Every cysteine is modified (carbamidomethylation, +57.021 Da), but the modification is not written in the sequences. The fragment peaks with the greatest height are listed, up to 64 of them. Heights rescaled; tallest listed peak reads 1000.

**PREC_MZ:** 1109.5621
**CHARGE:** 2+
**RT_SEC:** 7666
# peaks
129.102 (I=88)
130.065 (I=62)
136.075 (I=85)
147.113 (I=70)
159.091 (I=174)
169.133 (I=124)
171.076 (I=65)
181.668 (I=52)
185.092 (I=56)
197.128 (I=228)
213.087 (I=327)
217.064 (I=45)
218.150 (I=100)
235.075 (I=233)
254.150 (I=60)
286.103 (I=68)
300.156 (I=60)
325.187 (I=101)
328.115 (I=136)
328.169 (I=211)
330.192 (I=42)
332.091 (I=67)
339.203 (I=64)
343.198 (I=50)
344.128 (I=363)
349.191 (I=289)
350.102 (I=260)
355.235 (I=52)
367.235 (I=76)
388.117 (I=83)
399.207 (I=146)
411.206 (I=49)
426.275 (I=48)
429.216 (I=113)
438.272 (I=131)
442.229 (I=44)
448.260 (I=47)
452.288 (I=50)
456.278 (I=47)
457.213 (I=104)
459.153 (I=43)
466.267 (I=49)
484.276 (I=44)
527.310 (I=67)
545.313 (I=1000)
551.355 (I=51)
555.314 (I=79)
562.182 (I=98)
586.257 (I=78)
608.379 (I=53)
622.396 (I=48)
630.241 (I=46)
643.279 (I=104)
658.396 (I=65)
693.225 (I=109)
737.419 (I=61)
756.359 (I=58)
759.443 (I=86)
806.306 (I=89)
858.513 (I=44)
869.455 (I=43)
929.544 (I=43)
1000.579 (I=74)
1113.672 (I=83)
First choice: M[Oxidation]SDPDMIEGIIAAVTIPVMAK
Posterior probability: 99%
Formula: C96H164N22O31S3; Theoretical neutral mass: 2217.1095 Da; Intensity explained: 73%; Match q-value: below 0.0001; From protein: Pyridoxal 5'-phosphate synthase subunit PdxS (pdxS, P9WII9); Position in protein: 66-86; Species: Mycobacterium tuberculosis; Observed mass: 2217.110 Da
Identified fragments: {"y1-H2O": 129.102, "y1": 147.113, "int(PV-CO)": 169.133, "b2-CH4SO": 171.076, "int(DP-CO)": 185.092, "int(PV)": 197.128, "int(DP)": 213.087, "b2-H2O": 217.064, "y2": 218.150, "b2": 235.075, "b3-CH4SO": 286.103, "int(IEG)": 300.156, "int(DPD)": 328.115, "int(PVM)": 328.169, "b3-H2O": 332.091, "int(AAVT)": 343.198, "int(PDM)": 344.128, "y3": 349.191, "b3": 350.102, "int(GIIA)": 355.235, "int(PVMA)": 399.207, "y4": 448.260, "int(PDMI)": 457.213, "int(DPDM)": 459.153, "y5": 545.313, "b5": 562.182, "int(PDMIE)": 586.257, "int(PDMIEG)": 643.279, "y6": 658.396, "b6": 693.225, "y7": 759.443, "b7": 806.306, "y8": 858.513, "y9": 929.544, "y10": 1000.579, "y11": 1113.672}

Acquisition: The sample comes from Mycobacterium tuberculosis H37Rv. Enzyme: trypsin. Acquired on Orbitrap Eclipse.